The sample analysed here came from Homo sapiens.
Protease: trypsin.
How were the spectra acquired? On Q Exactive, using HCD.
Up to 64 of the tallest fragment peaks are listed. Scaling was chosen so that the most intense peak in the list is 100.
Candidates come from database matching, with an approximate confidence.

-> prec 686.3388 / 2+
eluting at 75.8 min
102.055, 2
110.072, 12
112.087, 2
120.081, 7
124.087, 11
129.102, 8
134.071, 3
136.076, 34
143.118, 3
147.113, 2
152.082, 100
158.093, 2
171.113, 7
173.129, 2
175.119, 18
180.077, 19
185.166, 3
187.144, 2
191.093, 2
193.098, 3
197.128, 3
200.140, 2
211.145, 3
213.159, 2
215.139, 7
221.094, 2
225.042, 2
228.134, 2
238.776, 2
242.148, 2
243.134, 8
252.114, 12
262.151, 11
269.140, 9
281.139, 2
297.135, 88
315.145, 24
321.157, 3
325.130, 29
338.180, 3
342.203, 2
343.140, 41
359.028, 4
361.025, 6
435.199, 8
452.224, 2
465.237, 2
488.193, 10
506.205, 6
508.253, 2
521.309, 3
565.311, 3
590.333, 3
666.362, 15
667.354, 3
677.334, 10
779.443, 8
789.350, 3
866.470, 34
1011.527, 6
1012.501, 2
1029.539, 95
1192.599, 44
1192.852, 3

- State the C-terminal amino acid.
  R, arginine.

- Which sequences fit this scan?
  [Acetyl]-HYYSITINYR
How sure: 0.85
Close rivals: another sequence or form 0.15

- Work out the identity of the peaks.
  immonium H: 110.072
immonium R-NH3: 112.087
immonium Y: 136.076
a1: 152.082
y1-NH3: 158.093
y1: 175.119
b1: 180.077
internal IT-CO: 187.144
internal IT-H2O: 197.128
internal IN-CO: 200.140
internal IT: 215.139
internal IN: 228.134
a2: 315.145
y2-NH3: 321.157
b2-H2O: 325.130
y2: 338.180
b2: 343.140
y3-NH3: 435.199
y3: 452.224
internal YSIT: 465.237
b3-H2O: 488.193
b3: 506.205
y4: 565.311
y5: 666.362
precursor-H2O 2+: 677.334
y6: 779.443
b6-H2O: 789.350
y7: 866.470
y8-H2O: 1011.527
y8-NH3: 1012.501
y8: 1029.539
y9: 1192.599

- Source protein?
  26S proteasome non-ATPase regulatory subunit 14 (PSMD14, O00487), residues 199 to 208.

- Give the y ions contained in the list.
  y1, y2, y3, y4, y5, y6, y7, y8 and y9.

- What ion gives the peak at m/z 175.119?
  m/z 175.119 is identified as y1, representing the last residue (R), charge 1+.

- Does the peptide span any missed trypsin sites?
  Missed sites: 0.